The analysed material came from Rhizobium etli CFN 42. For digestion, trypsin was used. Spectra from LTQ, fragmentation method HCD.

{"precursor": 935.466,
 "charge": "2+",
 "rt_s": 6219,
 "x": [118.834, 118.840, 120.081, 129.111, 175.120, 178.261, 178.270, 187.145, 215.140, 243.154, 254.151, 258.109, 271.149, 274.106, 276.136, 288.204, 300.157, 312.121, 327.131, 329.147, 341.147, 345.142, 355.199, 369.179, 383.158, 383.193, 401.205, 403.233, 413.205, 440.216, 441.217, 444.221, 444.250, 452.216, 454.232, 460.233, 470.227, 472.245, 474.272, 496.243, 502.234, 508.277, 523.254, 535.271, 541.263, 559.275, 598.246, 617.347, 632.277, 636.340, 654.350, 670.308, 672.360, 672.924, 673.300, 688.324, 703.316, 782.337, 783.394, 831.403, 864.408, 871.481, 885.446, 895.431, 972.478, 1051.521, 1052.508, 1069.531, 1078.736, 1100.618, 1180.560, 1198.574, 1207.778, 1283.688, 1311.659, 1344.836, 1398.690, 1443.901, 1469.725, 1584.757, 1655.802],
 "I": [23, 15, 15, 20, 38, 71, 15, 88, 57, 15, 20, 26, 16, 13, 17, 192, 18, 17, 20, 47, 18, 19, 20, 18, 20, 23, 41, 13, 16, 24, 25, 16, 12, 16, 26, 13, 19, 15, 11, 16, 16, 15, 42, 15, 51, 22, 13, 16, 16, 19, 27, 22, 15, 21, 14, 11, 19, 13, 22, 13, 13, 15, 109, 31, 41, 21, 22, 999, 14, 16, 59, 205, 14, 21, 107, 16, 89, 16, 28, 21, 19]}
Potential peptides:
1. TIADASLEPSPGQEADIR	very strong
Mods: none; Molecular formula: C78H128N22O31; Explained intensity: 74%; Source protein: Hypothetical conserved protein (RHE_CH01071, Q2KBA7); Species: Rhizobium etli; Precursor neutral mass: 1868.917 Da; Specificity: one end was not made by the enzyme
Peak assignments: 175.120 = y1+, 187.145 = a2+, 215.140 = b2+, 258.109 = QE internal, 274.106 = DAS internal, 288.204 = y2+, 300.157 = IAD internal, 329.147 = QEA internal, 345.142 = ADAS internal, 383.193 = b4-H2O+, 401.205 = b4+, 403.233 = y3+, 444.250 = a5+, 454.232 = b5-H2O+, 472.245 = b5+, 474.272 = y4+, 535.271 = y10++, 541.263 = b6-H2O+, 559.275 = b6+, 598.246 = PGQEAD internal, 654.350 = b7-H2O+, 672.360 = b7+, 783.394 = b8-H2O+, 885.446 = y8+, 972.478 = y9+, 1051.521 = y10-H2O+, 1052.508 = y10-NH3+, 1069.531 = y10+, 1180.560 = y11-H2O+, 1198.574 = y11+, 1311.659 = y12+, 1398.690 = y13+, 1469.725 = y14+, 1584.757 = y15+, 1655.802 = y16+